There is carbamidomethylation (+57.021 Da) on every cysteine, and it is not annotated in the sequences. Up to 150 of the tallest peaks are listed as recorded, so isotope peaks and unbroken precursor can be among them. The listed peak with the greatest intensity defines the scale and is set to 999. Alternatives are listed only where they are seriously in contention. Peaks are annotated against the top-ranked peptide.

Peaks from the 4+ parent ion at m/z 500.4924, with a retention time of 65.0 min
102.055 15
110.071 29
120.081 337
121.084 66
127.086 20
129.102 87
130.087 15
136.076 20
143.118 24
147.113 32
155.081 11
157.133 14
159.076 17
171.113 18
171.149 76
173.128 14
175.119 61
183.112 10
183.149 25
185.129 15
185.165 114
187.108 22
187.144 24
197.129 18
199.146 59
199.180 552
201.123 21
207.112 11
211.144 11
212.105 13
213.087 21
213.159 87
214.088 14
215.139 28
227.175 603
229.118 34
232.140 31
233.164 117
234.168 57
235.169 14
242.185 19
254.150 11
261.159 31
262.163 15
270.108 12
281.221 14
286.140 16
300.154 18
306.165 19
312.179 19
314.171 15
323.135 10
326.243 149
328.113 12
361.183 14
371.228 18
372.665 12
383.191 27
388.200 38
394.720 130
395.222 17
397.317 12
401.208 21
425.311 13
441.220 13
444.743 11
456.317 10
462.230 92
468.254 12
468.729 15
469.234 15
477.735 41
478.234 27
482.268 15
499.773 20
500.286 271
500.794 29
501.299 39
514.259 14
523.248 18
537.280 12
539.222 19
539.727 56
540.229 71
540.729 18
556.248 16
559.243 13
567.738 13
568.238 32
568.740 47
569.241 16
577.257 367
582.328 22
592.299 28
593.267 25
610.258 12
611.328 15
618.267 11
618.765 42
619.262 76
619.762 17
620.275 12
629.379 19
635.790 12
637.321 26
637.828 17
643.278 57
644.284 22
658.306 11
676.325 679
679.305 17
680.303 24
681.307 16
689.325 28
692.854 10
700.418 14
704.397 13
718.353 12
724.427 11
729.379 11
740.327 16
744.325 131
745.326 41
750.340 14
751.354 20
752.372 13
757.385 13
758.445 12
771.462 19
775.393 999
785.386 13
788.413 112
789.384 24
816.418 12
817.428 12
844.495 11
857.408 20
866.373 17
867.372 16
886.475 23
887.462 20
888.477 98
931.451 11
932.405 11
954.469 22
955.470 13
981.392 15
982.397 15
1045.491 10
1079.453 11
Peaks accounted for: 175.119 [y1 +R]; 312.179 [y2 +H]; 441.220 [y3 +E]; 556.248 [y4 +D]; 643.278 [y5 +S]; 744.325 [y6 +T]; 372.665 [y6^2+]; 857.408 [y7 +L]; 954.469 [y8 +P]; 477.735 [y8^2+]; 635.790 [y11^2+ +SDN]; 242.185 [b2 +LK]; 371.228 [b3 +E]; 582.328 [b5 +PN]; 729.379 [b6 +F]; 816.418 [b7 +S]; 931.451 [b8 +D]; 1045.491 [b9 +N]; 523.248 [b9^2+]; 212.105 [y3-H2O^2+]; 539.222 [y4-NH3]; 270.108 [y4-NH3^2+]; 468.729 [y8-H2O^2+]; 102.055 [immonium E]; 110.071 [immonium H]; 120.081 [immonium F]; 121.084 [immonium F isotope]; 469.234 [y8-H2O^2+ isotope]; 478.234 [y8^2+ isotope]; 644.284 [y5 isotope]; 745.326 [y6 isotope]; 817.428 [b7 isotope]; 955.470 [y8 isotope]
Peptide: LKEPNFSDNPLTSDEHR
Assignment confidence: 0.90
Lower-ranked matches: none found
PTMs: none
Elemental formula: C85H131N25O31
Mass error: -1.9 ppm
Matched intensity: 15%
Cleavages seen: 14 of 16
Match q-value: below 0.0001
Precursor neutral mass: 1997.940 Da
Likely co-fragmented peptide: LLVVDTEGR, 2+, precursor 501.28. Ions: 227.175 [b2]; 232.140 [y2]; 326.243 [b3]; 361.183 [y3]; 425.311 [b4]; 462.230 [y4]; 577.257 [y5]; 676.325 [y6]; 775.393 [y7]; 888.477 [y8]

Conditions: The protease used was trypsin. Which instrument and fragmentation? Orbitrap Exploris 480 and HCD.